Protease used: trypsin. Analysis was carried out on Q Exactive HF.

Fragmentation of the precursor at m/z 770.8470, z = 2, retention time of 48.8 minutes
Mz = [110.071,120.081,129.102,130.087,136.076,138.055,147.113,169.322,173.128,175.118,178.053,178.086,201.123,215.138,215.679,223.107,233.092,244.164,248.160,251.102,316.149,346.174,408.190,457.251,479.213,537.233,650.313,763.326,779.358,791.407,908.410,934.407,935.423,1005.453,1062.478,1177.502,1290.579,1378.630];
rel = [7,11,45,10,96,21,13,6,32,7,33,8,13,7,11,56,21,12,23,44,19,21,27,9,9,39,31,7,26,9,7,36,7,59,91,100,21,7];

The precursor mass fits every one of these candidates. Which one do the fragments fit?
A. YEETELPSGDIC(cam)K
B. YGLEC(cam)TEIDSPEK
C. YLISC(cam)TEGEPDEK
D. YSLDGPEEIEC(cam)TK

Choice D, YSLDGPEEIEC(cam)TK. Ion types: b and y; matched: 1 for A, 1 for B, 1 for C and 12 for D.

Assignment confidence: 99%
Ion assignments: {"129.102": "y1-H2O", "130.087": "y1-NH3", "136.076": "imm. Y", "147.113": "y1", "173.128": "int. SL-CO", "201.123": "int. SL", "223.107": "a2", "233.092": "b2-H2O", "248.160": "y2", "251.102": "b2", "316.149": "int. SLD", "346.174": "b3-H2O", "408.190": "y3", "479.213": "b4", "537.233": "y4", "650.313": "y5", "779.358": "y6", "1005.453": "y8", "1062.478": "y9", "1177.502": "y10", "1290.579": "y11"}